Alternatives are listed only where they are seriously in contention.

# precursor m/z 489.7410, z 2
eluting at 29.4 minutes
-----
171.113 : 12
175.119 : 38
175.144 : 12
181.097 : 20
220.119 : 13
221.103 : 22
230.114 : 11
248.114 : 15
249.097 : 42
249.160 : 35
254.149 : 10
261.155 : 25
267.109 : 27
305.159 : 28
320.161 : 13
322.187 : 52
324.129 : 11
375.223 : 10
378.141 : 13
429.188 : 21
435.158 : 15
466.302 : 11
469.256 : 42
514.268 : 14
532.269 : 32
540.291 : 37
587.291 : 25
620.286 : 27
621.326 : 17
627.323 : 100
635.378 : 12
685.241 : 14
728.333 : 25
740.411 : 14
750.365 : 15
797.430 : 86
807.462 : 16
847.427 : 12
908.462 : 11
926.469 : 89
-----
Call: MPELADFR [99%]
PTMs: none | Chemical formula: C43H67N11O13S | Monoisotopic mass: 977.4641 Da | Share of listed intensity explained: 15% | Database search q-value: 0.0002 | Order not fixed by the main ion series: L4-D6
Interpreted peaks:
| m/z | ion |
|---|---|
| 175.119 | y1 |
| 305.159 | y2-NH3 |
| 322.187 | y2 |
| 621.326 | y5 |
| 750.365 | y6 |
| 847.427 | y7 |
Probably co-isolated: IYQHEGISAFFR [z=3] - y3 469.256, y4 540.291, y5 627.323, b6 728.333, y7 797.430, y8 926.469

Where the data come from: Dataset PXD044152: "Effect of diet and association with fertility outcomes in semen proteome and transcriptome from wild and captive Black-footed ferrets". The sample was prepared from Mustela nigripes. Conditions of this sample: material: semen (pooled by diet group); method: C18 nanoLC 60 min, Orbitrap Exploris 480, data-dependent acquisition. The proteins underwent trypsin digestion.